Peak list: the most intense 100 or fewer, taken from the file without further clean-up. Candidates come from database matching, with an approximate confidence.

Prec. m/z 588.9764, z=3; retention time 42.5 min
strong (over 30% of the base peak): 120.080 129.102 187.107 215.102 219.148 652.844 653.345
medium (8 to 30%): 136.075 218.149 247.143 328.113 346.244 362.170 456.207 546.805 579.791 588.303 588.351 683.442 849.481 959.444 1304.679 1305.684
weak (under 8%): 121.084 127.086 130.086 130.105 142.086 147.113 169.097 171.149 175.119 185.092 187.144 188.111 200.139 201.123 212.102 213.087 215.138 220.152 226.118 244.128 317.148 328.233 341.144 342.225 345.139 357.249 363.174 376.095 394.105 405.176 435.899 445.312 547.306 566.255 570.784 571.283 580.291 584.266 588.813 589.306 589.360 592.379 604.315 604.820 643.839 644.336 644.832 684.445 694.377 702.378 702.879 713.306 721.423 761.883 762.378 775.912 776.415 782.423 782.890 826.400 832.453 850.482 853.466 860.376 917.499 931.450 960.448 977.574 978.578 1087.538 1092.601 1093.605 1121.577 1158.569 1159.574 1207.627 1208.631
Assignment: DVFVPDDKQEFVKAK
Estimated probability: 99%
Mods: none; Molecular formula: C81H125N19O25; Theoretical neutral mass: 1763.9094 Da; Explained intensity: 73%; Backbone bonds with an ion: 13 of 14; Species: Homo sapiens
Ions assigned:
ion	m/z
immonium F	120.080
immonium F 13C	121.084
y1-H2O	129.102
y1-NH3	130.086
y1-H2O 13C	130.105
y1	147.113
internal-PD-CO	185.092
a2	187.107
a2 13C	188.111
y2-H2O	200.139
y2-NH3	201.123
internal-PD	213.087
b2	215.102
y2	218.149
internal-VF-CO	219.148
internal-VF-CO 13C	220.152
internal-DK	244.128
internal-VF	247.143
internal-PDD	328.113
y3-H2O	328.233
y3	346.244
b3	362.170
b3 13C	363.174
internal-QEF	405.176
y4	445.312
internal-PDDK	456.207
y9 2+	546.805
y9 2+ 13C	547.306
internal-PDDKQ	584.266
y5	592.379
y10 2+	604.315
y10 2+ 13C	604.820
y11-H2O 2+	643.839
y11-NH3 2+	644.336
y11-NH3 2+ 13C	644.832
y11 2+	652.844
y11 2+ 13C	653.345
y12 2+	702.378
y12 2+ 13C	702.879
internal-PDDKQE	713.306
y6	721.423
y13 2+	775.912
y13 2+ 13C	776.415
y7-NH3	832.453
y7	849.481
y7 13C	850.482
y8	977.574
y8 13C	978.578
y9	1092.601
y9 13C	1093.605
y10	1207.627
y10 13C	1208.631
y11	1304.679
y11 13C	1305.684

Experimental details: In terms of species, the sample is from Homo sapiens. Sample conditions: clinical group: histologically normal; time: adult; material: heart; extract: SDS-PAGE gel protein fractionation; method: gel fractionation, LTQ Orbitrap Elite; fraction: 05. Digestion was done with trypsin. Fragmentation | HCD.